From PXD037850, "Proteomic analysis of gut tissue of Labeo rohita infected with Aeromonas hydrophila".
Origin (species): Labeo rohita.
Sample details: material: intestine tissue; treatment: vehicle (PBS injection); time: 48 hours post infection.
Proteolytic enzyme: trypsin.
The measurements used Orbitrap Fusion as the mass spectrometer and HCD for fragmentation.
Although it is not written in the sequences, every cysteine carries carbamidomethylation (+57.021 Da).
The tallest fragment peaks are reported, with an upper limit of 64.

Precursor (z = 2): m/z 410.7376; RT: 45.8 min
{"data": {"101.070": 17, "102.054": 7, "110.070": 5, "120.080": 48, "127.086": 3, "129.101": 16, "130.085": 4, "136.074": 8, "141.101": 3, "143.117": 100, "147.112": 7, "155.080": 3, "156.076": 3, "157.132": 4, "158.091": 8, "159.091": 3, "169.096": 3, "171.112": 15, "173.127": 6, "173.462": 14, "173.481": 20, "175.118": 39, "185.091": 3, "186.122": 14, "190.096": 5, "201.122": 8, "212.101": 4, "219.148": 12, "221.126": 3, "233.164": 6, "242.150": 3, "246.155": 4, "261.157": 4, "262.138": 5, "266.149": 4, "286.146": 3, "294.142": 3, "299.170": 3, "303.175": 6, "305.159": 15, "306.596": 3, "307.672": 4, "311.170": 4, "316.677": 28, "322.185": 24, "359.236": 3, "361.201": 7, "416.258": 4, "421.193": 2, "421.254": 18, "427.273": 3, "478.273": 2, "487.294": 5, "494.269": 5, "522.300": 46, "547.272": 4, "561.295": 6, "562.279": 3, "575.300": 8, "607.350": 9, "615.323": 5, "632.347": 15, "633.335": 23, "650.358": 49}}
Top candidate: GLQTVFR
P(correct): 98%
Modifications: none
Formula: C37H61N11O10
Calculated monoisotopic mass: 819.4603 Da
Intensity explained: 65%
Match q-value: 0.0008
Source protein: GTP:AMP phosphotransferase AK3, mitochondrial (AK3, A0ABQ8MBJ5)
Position in protein: 2-8
Organism: Labeo rohita
Assigned peaks: 101.07: Imm-Q, 120.08: Imm-F, 143.12: a2, 158.09: y1-NH3, 171.11: b2, 173.13: int TV-CO, 175.12: y1, 201.12: int TV, 242.15: int LQ, 299.17: b3, 305.16: y2-NH3, 316.68: y5-H2O 2+, 322.19: y2, 421.25: y3, 522.30: y4, 632.35: y5-H2O, 633.34: y5-NH3, 650.36: y5